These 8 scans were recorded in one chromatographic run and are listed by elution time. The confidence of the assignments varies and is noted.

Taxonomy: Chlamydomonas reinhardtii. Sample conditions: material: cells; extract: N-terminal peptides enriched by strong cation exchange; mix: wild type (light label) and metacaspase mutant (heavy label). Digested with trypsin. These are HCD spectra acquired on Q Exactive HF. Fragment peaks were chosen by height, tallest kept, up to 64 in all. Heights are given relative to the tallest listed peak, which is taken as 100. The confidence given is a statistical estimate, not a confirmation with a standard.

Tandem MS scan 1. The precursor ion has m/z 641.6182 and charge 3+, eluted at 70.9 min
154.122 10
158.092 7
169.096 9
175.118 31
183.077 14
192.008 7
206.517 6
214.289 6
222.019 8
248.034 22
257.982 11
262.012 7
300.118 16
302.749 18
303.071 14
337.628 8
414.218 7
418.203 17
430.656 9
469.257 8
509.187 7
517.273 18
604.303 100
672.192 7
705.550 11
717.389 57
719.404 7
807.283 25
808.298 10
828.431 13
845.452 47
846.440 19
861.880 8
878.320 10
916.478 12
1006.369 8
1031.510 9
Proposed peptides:
* (+42.01)-SAPSDGTSM(+15.99)DAQLSVQDR: confident
Modified residues: acetylation on the N-terminus and oxidation on M9
Mass error: +0.2 ppm
Matched intensity: 59%
Protein match: CTLH domain-containing protein (CHLRE_08g382515v5, A0A2K3DI48)
Taxon: Chlamydomonas reinhardtii
Order not shown by the fragments: S1-A2, P3-M9, Q16-D17
Annotation:
154.122 10 unassigned
158.092 7 y1-NH3
169.096 9 internal-AP
175.118 31 y1
183.077 14 b2-H2O
192.008 7 unassigned
206.517 6 unassigned
214.289 6 unassigned
222.019 8 unassigned
248.034 22 unassigned
257.982 11 unassigned
262.012 7 unassigned
300.118 16 internal-PSD
302.749 18 unassigned
303.071 14 unassigned
337.628 8 unassigned
414.218 7 y7-H2O²⁺
418.203 17 y3
430.656 9 unassigned
469.257 8 unassigned
509.187 7 unassigned
517.273 18 y4
604.303 100 y5
672.192 7 unassigned
705.550 11 unassigned
717.389 57 y6
719.404 7 unassigned
807.283 25 unassigned
808.298 10 unassigned
828.431 13 unassigned
845.452 47 y7
846.440 19 unassigned
861.880 8 y16²⁺
878.320 10 unassigned
916.478 12 y8
1006.369 8 unassigned
1031.510 9 y9

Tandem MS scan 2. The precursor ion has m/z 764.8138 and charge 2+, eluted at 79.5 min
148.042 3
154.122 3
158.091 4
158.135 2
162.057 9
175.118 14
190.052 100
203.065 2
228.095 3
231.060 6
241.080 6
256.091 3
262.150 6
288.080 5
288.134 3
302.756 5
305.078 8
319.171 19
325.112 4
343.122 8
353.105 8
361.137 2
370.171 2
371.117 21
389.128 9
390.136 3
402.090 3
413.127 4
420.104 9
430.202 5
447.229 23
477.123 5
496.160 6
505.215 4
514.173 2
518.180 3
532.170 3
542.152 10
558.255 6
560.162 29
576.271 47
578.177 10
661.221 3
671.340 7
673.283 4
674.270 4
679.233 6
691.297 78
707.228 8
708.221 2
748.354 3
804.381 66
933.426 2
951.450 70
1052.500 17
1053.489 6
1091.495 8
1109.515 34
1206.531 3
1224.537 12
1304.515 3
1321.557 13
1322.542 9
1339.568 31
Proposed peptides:
* (+42.01)-M(+15.99)DDGTFIDEQGSR: confident
Modified residues: acetylation on the N-terminus and oxidation on M1
Mass error: -1.1 ppm
Matched intensity: 83%
Protein match: YEATS domain-containing protein (CHLRE_06g284050v5, A8J266)
Taxon: Chlamydomonas reinhardtii
Order not shown by the fragments: none
Annotation:
148.042 3 unassigned
154.122 3 unassigned
158.091 4 y1-NH3
158.135 2 unassigned
162.057 9 a1
175.118 14 y1
190.052 100 b1
203.065 2 internal-DD-CO
228.095 3 unassigned
231.060 6 internal-DD
241.080 6 b2-CH4SO
256.091 3 unassigned
262.150 6 y2
288.080 5 internal-DDG
288.134 3 unassigned
302.756 5 unassigned
305.078 8 b2
319.171 19 y3
325.112 4 unassigned
343.122 8 unassigned
353.105 8 unassigned
361.137 2 unassigned
370.171 2 unassigned
371.117 21 unassigned
389.128 9 internal-DDGT
390.136 3 unassigned
402.090 3 unassigned
413.127 4 b4-CH4SO
420.104 9 b3
430.202 5 y4-NH3
447.229 23 y4
477.123 5 b4
496.160 6 unassigned
505.215 4 unassigned
514.173 2 b5-CH4SO
518.180 3 unassigned
532.170 3 unassigned
542.152 10 unassigned
558.255 6 y5-H2O
560.162 29 b5-H2O
576.271 47 y5
578.177 10 b5
661.221 3 unassigned
671.340 7 unassigned
673.283 4 y6-H2O
674.270 4 y6-NH3
679.233 6 unassigned
691.297 78 y6
707.228 8 b6-H2O
708.221 2 unassigned
748.354 3 unassigned
804.381 66 y7
933.426 2 unassigned
951.450 70 y8
1052.500 17 y9
1053.489 6 unassigned
1091.495 8 unassigned
1109.515 34 y10
1206.531 3 y11-H2O
1224.537 12 y11
1304.515 3 unassigned
1321.557 13 y12-H2O
1322.542 9 y12-NH3
1339.568 31 y12

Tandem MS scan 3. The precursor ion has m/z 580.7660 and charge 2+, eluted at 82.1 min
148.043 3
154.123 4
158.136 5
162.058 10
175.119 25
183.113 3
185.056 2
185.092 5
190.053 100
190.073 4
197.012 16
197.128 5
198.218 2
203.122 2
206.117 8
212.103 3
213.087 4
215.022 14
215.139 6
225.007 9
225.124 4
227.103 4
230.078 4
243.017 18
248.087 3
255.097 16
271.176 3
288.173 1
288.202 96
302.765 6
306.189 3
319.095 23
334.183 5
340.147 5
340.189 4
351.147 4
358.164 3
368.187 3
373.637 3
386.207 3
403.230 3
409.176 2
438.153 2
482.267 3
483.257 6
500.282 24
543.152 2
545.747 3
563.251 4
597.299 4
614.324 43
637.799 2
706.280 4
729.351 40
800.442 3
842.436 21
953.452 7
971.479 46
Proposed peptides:
* (+42.01)-M(+15.99)ELDNPDLR: confident
Modified residues: acetylation on the N-terminus and oxidation on M1
Mass error: -0.4 ppm
Matched intensity: 73%
Protein match: non-specific serine/threonine protein kinase (CHLRE_04g226200v5, A0A2K3DUN0)
Taxon: Chlamydomonas reinhardtii
Order not shown by the fragments: none
Annotation:
148.043 3 unassigned
154.123 4 unassigned
158.136 5 unassigned
162.058 10 a1
175.119 25 y1
183.113 3 unassigned
185.056 2 unassigned
185.092 5 internal-PD-CO
190.053 100 b1
190.073 4 unassigned
197.012 16 unassigned
197.128 5 unassigned
198.218 2 unassigned
203.122 2 unassigned
206.117 8 unassigned
212.103 3 internal-NP
213.087 4 internal-PD
215.022 14 unassigned
215.139 6 unassigned
225.007 9 unassigned
225.124 4 unassigned
227.103 4 unassigned
230.078 4 internal-DN
243.017 18 unassigned
248.087 3 unassigned
255.097 16 b2-CH4SO
271.176 3 y2-NH3
288.173 1 unassigned
288.202 96 y2
302.765 6 unassigned
306.189 3 unassigned
319.095 23 b2
334.183 5 unassigned
340.147 5 unassigned
340.189 4 unassigned
351.147 4 unassigned
358.164 3 unassigned
368.187 3 unassigned
373.637 3 unassigned
386.207 3 y3-NH3
403.230 3 y3
409.176 2 unassigned
438.153 2 unassigned
482.267 3 y4-H2O
483.257 6 y4-NH3
500.282 24 y4
543.152 2 unassigned
545.747 3 unassigned
563.251 4 unassigned
597.299 4 y5-NH3
614.324 43 y5
637.799 2 unassigned
706.280 4 unassigned
729.351 40 y6
800.442 3 unassigned
842.436 21 y7
953.452 7 unassigned
971.479 46 y8

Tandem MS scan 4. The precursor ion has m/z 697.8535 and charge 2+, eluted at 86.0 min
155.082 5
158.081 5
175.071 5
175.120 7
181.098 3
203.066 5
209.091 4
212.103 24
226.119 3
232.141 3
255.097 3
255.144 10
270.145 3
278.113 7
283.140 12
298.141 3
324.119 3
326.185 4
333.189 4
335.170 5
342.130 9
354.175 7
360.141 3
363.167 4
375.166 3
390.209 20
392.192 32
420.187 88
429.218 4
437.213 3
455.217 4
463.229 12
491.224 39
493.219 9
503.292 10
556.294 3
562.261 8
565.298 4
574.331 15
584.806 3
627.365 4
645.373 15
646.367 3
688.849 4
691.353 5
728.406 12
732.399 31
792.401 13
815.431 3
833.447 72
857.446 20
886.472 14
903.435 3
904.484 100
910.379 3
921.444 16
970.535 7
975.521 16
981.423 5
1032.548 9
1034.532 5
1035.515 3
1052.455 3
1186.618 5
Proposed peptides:
* (-17.03)-QPGPGAATSAALGGTR: confident
Modified residues: cyclisation to pyroglutamate on the N-terminus
Mass error: -1.8 ppm
Matched intensity: 75%
Protein match: ENTH domain-containing protein (CHLRE_09g393136v5, A0A2K3DEC1)
Taxon: Chlamydomonas reinhardtii
Order not shown by the fragments: Q1-P2, G14-T15
Annotation:
155.082 5 internal-PG
158.081 5 unassigned
175.071 5 unassigned
175.120 7 y1
181.098 3 a2
203.066 5 unassigned
209.091 4 b2
212.103 24 internal-GPG
226.119 3 internal-PGA
232.141 3 unassigned
255.097 3 unassigned
255.144 10 unassigned
270.145 3 unassigned
278.113 7 unassigned
283.140 12 internal-GPGA
298.141 3 unassigned
324.119 3 unassigned
326.185 4 unassigned
333.189 4 y3
335.170 5 a4
342.130 9 unassigned
354.175 7 unassigned
360.141 3 unassigned
363.167 4 b4
375.166 3 unassigned
390.209 20 y4
392.192 32 a5
420.187 88 b5
429.218 4 unassigned
437.213 3 unassigned
455.217 4 unassigned
463.229 12 a6
491.224 39 b6
493.219 9 unassigned
503.292 10 y5
556.294 3 y13-H2O²⁺
562.261 8 b7
565.298 4 y13²⁺
574.331 15 y6
584.806 3 y14-H2O²⁺
627.365 4 unassigned
645.373 15 y7
646.367 3 unassigned
688.849 4 prec-H2O²⁺
691.353 5 unassigned
728.406 12 unassigned
732.399 31 y8
792.401 13 unassigned
815.431 3 y9-H2O
833.447 72 y9
857.446 20 unassigned
886.472 14 y10-H2O
903.435 3 unassigned
904.484 100 y10
910.379 3 unassigned
921.444 16 unassigned
970.535 7 unassigned
975.521 16 y11
981.423 5 unassigned
1032.548 9 y12
1034.532 5 unassigned
1035.515 3 unassigned
1052.455 3 unassigned
1186.618 5 y14

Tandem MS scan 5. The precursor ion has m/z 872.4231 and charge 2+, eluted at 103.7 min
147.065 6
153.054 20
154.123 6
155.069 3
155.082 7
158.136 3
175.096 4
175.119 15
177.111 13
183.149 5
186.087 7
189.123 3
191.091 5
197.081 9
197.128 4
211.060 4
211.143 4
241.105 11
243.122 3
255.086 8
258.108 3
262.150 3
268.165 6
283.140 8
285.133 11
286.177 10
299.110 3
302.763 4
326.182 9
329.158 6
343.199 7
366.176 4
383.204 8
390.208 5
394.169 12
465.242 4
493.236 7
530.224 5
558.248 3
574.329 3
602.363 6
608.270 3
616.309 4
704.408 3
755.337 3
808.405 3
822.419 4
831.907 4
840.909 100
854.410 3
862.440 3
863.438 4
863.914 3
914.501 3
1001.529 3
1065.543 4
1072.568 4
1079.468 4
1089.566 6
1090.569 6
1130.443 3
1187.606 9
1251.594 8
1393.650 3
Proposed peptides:
* (-17.03)-QPGQVDASGVTM(+15.99)AIQSR: confident
Modified residues: cyclisation to pyroglutamate on the N-terminus and oxidation on M12
Mass error: +3.4 ppm
Matched intensity: 19%
Protein match: Transcription initiation factor TFIID subunit 9 (CHLRE_07g353350v5, A8JFR8)
Taxon: Chlamydomonas reinhardtii
Order not shown by the fragments: Q1-Q4, S8-V10, T11-M12, A13-I14
Annotation:
147.065 6 unassigned
153.054 20 unassigned
154.123 6 unassigned
155.069 3 unassigned
155.082 7 unassigned
158.136 3 unassigned
175.096 4 unassigned
175.119 15 y1
177.111 13 unassigned
183.149 5 unassigned
186.087 7 unassigned
189.123 3 unassigned
191.091 5 unassigned
197.081 9 unassigned
197.128 4 unassigned
211.060 4 unassigned
211.143 4 unassigned
241.105 11 unassigned
243.122 3 unassigned
255.086 8 unassigned
258.108 3 unassigned
262.150 3 y2
268.165 6 unassigned
283.140 8 unassigned
285.133 11 unassigned
286.177 10 unassigned
299.110 3 unassigned
302.763 4 unassigned
326.182 9 unassigned
329.158 6 unassigned
343.199 7 unassigned
366.176 4 a4
383.204 8 unassigned
390.208 5 y3
394.169 12 b4
465.242 4 a5
493.236 7 b5
530.224 5 unassigned
558.248 3 unassigned
574.329 3 y5
602.363 6 unassigned
608.270 3 b6
616.309 4 unassigned
704.408 3 unassigned
755.337 3 unassigned
808.405 3 y16-NH3²⁺
822.419 4 y7
831.907 4 unassigned
840.909 100 unassigned
854.410 3 unassigned
862.440 3 unassigned
863.438 4 unassigned
863.914 3 prec-NH3²⁺
914.501 3 y9-CH4SO
1001.529 3 y10-CH4SO
1065.543 4 y10
1072.568 4 y11-CH4SO
1079.468 4 unassigned
1089.566 6 unassigned
1090.569 6 unassigned
1130.443 3 unassigned
1187.606 9 unassigned
1251.594 8 y12
1393.650 3 unassigned

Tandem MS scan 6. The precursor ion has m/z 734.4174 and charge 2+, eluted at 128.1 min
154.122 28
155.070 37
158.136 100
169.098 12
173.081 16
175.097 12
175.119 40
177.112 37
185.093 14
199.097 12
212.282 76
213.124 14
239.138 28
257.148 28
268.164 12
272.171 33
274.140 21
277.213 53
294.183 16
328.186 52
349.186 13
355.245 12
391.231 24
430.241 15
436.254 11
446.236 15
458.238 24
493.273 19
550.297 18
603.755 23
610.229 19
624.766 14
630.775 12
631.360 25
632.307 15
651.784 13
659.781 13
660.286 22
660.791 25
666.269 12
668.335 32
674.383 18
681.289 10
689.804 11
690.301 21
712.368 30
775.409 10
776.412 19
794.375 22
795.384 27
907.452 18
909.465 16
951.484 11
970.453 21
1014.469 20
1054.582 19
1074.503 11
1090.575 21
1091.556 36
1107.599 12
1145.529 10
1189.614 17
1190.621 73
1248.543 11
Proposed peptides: no peptide assigned

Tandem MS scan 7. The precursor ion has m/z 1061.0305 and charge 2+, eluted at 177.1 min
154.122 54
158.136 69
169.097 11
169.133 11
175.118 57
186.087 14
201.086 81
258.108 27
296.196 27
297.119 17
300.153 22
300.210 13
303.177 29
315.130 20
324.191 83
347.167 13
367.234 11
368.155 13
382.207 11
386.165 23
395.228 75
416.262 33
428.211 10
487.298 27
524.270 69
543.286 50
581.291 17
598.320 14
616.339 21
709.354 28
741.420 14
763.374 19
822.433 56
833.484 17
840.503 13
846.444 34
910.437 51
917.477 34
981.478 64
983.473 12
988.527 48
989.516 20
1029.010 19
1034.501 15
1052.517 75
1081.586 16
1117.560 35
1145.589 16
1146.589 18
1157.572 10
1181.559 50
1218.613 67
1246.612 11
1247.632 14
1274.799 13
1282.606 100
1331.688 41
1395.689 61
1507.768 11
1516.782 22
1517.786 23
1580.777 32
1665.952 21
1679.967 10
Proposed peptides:
* QLVAEGQLTEAAFM(+15.99)EALQR: confident
Modified residues: oxidation on M14
Mass error: -5.1 ppm
Matched intensity: 70%
Protein match: Uncharacterized protein (CHLRE_08g372000v5, A0A2K3DH99)
Taxon: Chlamydomonas reinhardtii
Order not shown by the fragments: Q1-E5
Annotation:
154.122 54 unassigned
158.136 69 unassigned
169.097 11 unassigned
169.133 11 unassigned
175.118 57 y1
186.087 14 internal-GQ
201.086 81 internal-AE
258.108 27 internal-AEG
296.196 27 unassigned
297.119 17 internal-EGQ-H2O
300.153 22 internal-VAE
300.210 13 unassigned
303.177 29 y2
315.130 20 internal-EGQ
324.191 83 b3-NH3
347.167 13 unassigned
367.234 11 unassigned
368.155 13 unassigned
382.207 11 unassigned
386.165 23 internal-AEGQ
395.228 75 b4-NH3
416.262 33 y3
428.211 10 internal-EGQL
487.298 27 y4
524.270 69 b5-NH3
543.286 50 unassigned
581.291 17 b6-NH3
598.320 14 b6
616.339 21 y5
709.354 28 b7-NH3
741.420 14 unassigned
763.374 19 y6
822.433 56 b8-NH3
833.484 17 unassigned
840.503 13 unassigned
846.444 34 y7-CH4SO
910.437 51 y7
917.477 34 y8-CH4SO
981.478 64 y8
983.473 12 unassigned
988.527 48 unassigned
989.516 20 unassigned
1029.010 19 unassigned
1034.501 15 y9-H2O
1052.517 75 y9
1081.586 16 unassigned
1117.560 35 y10-CH4SO
1145.589 16 unassigned
1146.589 18 unassigned
1157.572 10 unassigned
1181.559 50 y10
1218.613 67 y11-CH4SO
1246.612 11 unassigned
1247.632 14 unassigned
1274.799 13 unassigned
1282.606 100 y11
1331.688 41 y12-CH4SO
1395.689 61 y12
1507.768 11 unassigned
1516.782 22 unassigned
1517.786 23 unassigned
1580.777 32 y14
1665.952 21 unassigned
1679.967 10 unassigned

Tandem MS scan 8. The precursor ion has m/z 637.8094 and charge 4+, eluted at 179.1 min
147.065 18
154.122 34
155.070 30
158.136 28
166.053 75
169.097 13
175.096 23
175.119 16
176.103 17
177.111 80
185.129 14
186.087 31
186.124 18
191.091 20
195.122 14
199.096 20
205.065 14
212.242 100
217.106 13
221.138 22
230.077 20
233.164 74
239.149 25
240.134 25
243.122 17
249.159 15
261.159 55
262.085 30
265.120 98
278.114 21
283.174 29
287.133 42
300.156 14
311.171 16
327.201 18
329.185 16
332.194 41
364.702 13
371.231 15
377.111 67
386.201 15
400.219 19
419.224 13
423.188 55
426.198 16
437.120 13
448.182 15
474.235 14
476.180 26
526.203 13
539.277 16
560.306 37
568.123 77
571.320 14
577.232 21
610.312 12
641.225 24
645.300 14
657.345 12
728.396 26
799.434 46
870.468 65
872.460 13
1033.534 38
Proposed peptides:
* FLALDPAAAYITGQVYNVDGGM(+15.99)VM(+15.99): fairly confident
Modified residues: oxidation on M22 and oxidation on M24
Mass error: +2.3 ppm
Matched intensity: 47%
Protein match: 3-oxoacyl-[acyl-carrier-protein] reductase (CHLRE_03g172000v5, Q84X75)
Taxon: Chlamydomonas reinhardtii
Order not shown by the fragments: F1-L2, L4-D5, P6-A7, I11-V18, G20-M22
Annotation:
147.065 18 unassigned
154.122 34 unassigned
155.070 30 unassigned
158.136 28 unassigned
166.053 75 y1
169.097 13 unassigned
175.096 23 unassigned
175.119 16 unassigned
176.103 17 unassigned
177.111 80 unassigned
185.129 14 unassigned
186.087 31 unassigned
186.124 18 unassigned
191.091 20 unassigned
195.122 14 unassigned
199.096 20 unassigned
205.065 14 unassigned
212.242 100 unassigned
217.106 13 unassigned
221.138 22 unassigned
230.077 20 internal-DGG
233.164 74 a2
239.149 25 unassigned
240.134 25 internal-PAA
243.122 17 unassigned
249.159 15 unassigned
261.159 55 b2
262.085 30 internal-GGM(+15.99)
265.120 98 y2
278.114 21 unassigned
283.174 29 unassigned
287.133 42 internal-TGQ
300.156 14 internal-ALD
311.171 16 internal-PAAA
327.201 18 unassigned
329.185 16 unassigned
332.194 41 b3
364.702 13 unassigned
371.231 15 unassigned
377.111 67 internal-DGGM(+15.99)
386.201 15 internal-TGQV
400.219 19 internal-ITGQ
419.224 13 internal-AAYI
423.188 55 unassigned
426.198 16 unassigned
437.120 13 unassigned
448.182 15 unassigned
474.235 14 internal-PAAAY
476.180 26 unassigned
526.203 13 y5
539.277 16 unassigned
560.306 37 b5
568.123 77 unassigned
571.320 14 unassigned
577.232 21 unassigned
610.312 12 unassigned
641.225 24 y6
645.300 14 unassigned
657.345 12 unassigned
728.396 26 b7
799.434 46 b8
870.468 65 b9
872.460 13 unassigned
1033.534 38 b10